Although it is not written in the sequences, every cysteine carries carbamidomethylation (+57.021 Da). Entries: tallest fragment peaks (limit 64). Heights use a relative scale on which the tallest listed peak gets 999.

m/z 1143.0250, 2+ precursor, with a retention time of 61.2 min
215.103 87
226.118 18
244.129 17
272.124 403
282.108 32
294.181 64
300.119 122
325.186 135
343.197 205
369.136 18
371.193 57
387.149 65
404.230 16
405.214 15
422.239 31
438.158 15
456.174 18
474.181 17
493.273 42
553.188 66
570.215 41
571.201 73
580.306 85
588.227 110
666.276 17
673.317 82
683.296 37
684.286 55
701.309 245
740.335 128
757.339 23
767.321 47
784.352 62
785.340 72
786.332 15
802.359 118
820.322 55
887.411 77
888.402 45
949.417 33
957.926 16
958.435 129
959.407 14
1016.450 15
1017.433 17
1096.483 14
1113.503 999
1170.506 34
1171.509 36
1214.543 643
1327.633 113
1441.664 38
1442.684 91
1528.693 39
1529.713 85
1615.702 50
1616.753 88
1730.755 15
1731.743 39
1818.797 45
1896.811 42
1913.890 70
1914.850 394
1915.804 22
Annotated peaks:
294.181 y2
422.239 y3
493.273 y4
580.306 y5
740.335 y6
887.411 y7
1016.450 y8
1113.503 y9
1214.543 y10
1327.633 y11
1441.664 y12
1528.693 y13
1730.755 y15
1914.850 y17
957.926 y17^2
215.103 b2
272.124 b3
371.193 b4
757.339 b8
404.230 y3-H2O
405.214 y3-NH3
1096.483 y9-NH3
1896.811 y17-H2O
949.417 y17-NH3^2
244.129 a3
343.197 a4
282.108 internal PSD-H2O
300.119 internal PSD
387.149 internal PSDS
474.181 internal PSDSS
588.227 internal PSDSSN
Peptide: VDGVPSDSSNITPEFCSAQFK, 99%
PTMs: only the fixed ones
Molecular formula: C98H149N25O36S
Calculated monoisotopic mass: 2284.0318 Da
Explained intensity: 67%
Backbone bonds with an ion: 16 of 20
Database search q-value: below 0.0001
Protein's organism: Sordaria macrospora
Observed mass: 2284.035 Da
Order not shown by the fragments: V1-D2, P5-S6, D7-S8, F20-K21

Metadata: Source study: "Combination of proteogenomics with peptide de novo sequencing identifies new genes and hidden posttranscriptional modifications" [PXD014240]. Organism: Sordaria macrospora. Sample details: strain: R19027 (wild type); genotype: wild type; genome: PRJNA391581; material: mycelium; time: 7 days; medium: BMM liquid medium; method: trypsin digestion, pH 8. The proteins had been digested by trypsin.